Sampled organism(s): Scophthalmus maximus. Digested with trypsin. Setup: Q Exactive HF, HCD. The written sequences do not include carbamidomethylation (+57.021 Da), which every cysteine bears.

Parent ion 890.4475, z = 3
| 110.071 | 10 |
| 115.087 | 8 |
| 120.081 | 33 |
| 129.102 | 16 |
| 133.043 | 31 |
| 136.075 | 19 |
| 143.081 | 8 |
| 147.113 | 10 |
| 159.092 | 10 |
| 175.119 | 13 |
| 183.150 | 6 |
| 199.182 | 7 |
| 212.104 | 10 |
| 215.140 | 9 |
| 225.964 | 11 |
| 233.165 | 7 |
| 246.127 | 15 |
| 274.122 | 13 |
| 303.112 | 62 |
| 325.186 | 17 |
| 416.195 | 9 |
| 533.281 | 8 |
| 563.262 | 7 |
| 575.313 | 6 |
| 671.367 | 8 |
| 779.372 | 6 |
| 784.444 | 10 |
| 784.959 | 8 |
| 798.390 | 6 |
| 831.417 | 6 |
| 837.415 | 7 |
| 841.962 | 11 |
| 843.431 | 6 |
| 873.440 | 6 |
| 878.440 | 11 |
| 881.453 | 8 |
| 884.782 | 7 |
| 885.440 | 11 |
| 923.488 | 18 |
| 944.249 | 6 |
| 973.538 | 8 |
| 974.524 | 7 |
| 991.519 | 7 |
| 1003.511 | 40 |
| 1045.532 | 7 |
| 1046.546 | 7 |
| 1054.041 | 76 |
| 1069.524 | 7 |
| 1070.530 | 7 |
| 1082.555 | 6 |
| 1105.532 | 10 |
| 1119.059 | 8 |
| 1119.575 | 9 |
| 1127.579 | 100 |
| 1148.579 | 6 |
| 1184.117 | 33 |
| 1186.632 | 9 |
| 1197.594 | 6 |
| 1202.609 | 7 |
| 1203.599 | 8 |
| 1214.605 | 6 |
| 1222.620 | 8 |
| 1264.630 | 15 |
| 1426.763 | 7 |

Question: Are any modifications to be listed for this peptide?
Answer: Modifications to report: none.

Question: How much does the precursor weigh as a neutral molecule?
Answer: Taking the proton mass 1.00728 off the m/z and then multiplying by 3 gives 2668.321 Da.

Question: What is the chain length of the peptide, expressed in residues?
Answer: Peptide length = 22 residues.

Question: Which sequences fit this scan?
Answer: AACLFTCYDLLRPDVVLETAWR [99%]

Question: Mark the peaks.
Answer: 115.09 = a2 | 120.08 = imm(F) | 133.04 = imm(C(cam)) | 136.08 = imm(Y) | 143.08 = b2 | 159.09 = imm(W) | 175.12 = y1 | 246.13 = internal CL-CO | 274.12 = internal CL | 303.11 = b3 | 416.20 = b4 | 533.28 = y4 | 563.26 = b5 | 671.37 = y11++ | 784.44 = y13++ | 841.96 = y14++ | 884.78 = precursor-NH3+++ | 923.49 = y15++ | 973.54 = y8 | 1003.51 = y16++ | 1045.53 = y17-NH3++ | 1054.04 = y17++ | 1119.06 = y18-NH3++ | 1127.58 = y18++ | 1184.12 = y19++

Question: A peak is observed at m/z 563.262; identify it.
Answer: m/z 563.262, ion b5, the first 5 residues (AACLF), charge 1+.